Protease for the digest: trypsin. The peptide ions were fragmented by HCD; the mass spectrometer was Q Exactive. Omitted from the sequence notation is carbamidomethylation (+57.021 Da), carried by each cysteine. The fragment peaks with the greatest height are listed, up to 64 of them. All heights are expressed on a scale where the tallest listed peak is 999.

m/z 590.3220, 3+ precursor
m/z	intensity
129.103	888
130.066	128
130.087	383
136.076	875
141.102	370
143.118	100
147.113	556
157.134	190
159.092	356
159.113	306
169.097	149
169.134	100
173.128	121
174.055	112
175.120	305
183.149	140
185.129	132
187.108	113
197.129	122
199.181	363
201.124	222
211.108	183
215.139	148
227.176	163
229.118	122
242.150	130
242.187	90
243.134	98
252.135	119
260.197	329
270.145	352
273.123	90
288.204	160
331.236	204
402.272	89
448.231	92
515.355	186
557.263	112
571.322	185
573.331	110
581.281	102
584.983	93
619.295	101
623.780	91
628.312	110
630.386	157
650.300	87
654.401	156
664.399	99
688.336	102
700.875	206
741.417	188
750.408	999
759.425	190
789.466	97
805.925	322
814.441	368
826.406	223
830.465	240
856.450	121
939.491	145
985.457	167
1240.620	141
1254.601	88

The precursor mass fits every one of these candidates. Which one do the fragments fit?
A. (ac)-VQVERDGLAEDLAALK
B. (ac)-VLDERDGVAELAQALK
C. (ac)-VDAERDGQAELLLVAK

(ac)-VQVERDGLAEDLAALK, option A.

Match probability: 85%
Peak labels:
m/z 147.113: y1+
m/z 260.197: y2+
m/z 331.236: y3+
m/z 402.272: y4+
m/z 515.355: y5+
m/z 630.386: y6+
m/z 759.425: y7+
m/z 830.465: y8+
m/z 700.875: y13++
m/z 750.408: y14++
m/z 814.441: y15++
m/z 270.145: b2+
m/z 826.406: b7+
m/z 939.491: b8+
m/z 1254.601: b11+
m/z 129.103: y1-H2O+
m/z 130.087: y1-NH3+
m/z 242.187: y2-H2O+
m/z 741.417: y7-H2O+
m/z 805.925: y15-NH3++
m/z 252.135: b2-H2O+
m/z 619.295: b11-NH3++
m/z 242.150: a2+
m/z 157.134: LA-CO internal
m/z 185.129: LA internal
m/z 201.124: VE-CO internal
m/z 211.108: VE-H2O internal
m/z 229.118: VE internal